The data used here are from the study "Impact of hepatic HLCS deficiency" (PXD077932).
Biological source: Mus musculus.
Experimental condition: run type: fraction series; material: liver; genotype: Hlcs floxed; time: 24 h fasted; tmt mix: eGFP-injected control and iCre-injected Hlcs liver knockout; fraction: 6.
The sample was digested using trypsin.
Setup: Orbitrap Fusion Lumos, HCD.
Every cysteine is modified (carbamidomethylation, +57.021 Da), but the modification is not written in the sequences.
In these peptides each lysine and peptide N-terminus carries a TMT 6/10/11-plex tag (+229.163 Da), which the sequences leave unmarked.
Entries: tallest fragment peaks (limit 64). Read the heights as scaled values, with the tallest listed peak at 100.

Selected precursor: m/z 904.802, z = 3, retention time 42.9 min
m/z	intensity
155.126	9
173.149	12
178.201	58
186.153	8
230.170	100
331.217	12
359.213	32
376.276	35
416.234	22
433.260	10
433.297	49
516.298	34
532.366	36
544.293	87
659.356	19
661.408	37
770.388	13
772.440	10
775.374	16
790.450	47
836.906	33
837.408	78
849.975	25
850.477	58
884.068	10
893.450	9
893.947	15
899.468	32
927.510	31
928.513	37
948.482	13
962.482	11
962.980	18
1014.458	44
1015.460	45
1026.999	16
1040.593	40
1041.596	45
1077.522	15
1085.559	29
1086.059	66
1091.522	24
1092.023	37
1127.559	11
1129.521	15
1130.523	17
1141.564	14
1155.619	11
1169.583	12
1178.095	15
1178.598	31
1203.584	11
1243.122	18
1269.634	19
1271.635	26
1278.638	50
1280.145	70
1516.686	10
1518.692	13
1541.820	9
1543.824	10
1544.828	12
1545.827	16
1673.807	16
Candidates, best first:
- EGQPEEDGKEDLHEEVGK (0.99)
Bonds covered: 13 of 17; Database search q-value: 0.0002; Species: Mus musculus
Annotated peaks:
- cleaved tag, 230.170
- a1, 331.217
- b1, 359.213
- y1, 376.276
- b2, 416.234
- y2, 433.297
- a3, 516.298
- y3, 532.366
- b3, 544.293
- EDGK internal, 659.356
- y4, 661.408
- b5, 770.388
- y5-H2O, 772.440
- y5, 790.450
- b11++, 836.906
- y11++, 849.975
- b12++, 893.450
- b12++ isotope, 893.947
- y6, 927.510
- b7, 1014.458
- b7 isotope, 1015.460
- y7, 1040.593
- y7 isotope, 1041.596
- y8, 1155.619